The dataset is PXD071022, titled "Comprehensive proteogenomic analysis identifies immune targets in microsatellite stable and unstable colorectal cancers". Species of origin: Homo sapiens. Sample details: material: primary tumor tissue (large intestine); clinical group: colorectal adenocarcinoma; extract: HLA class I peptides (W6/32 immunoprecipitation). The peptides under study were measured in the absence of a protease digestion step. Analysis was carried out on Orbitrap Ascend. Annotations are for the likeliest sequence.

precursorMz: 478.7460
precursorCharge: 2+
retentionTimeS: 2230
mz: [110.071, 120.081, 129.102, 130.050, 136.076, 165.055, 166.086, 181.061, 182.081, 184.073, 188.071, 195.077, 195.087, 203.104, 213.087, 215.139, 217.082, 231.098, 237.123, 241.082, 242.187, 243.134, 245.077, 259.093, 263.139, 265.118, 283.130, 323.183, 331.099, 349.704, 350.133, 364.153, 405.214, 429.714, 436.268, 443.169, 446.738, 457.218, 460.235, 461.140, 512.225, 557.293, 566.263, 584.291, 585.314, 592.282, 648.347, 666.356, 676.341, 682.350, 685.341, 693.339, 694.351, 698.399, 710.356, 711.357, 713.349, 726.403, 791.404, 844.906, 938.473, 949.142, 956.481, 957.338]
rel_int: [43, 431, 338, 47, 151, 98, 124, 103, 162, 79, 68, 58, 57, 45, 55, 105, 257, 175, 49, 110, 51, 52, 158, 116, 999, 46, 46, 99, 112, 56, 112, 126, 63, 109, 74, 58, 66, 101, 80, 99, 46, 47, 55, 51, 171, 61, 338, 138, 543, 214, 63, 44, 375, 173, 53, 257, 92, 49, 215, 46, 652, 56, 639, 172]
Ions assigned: 166.086 is y1 | 263.139 is y2 | 457.218 is y4 | 585.314 is y5 | 698.399 is y6 | 349.704 is y6²⁺ | 259.093 is b2 | 557.293 is b5 | 694.351 is b6 | 791.404 is b7 | 241.082 is b2-H2O | 676.341 is b6-H2O | 231.098 is a2 | 666.356 is a6 | 956.481 is precursor | 323.183 is internal-KGH | 436.268 is internal-IKGH | 110.071 is H immonium | 120.081 is F immonium
Match: EEIKGHPF, 0.99
Modified residues: none
Elemental formula: C44H65N11O13
Calculated mass: 955.4763 Da
Mass error: +1.2 ppm
Matched intensity: 48%
Backbone bonds with an ion: 6 of 7
Source protein: Serine/threonine-protein kinase 38-like (STK38L, Q9Y2H1)
Residues: 375-382
Protein's organism: Homo sapiens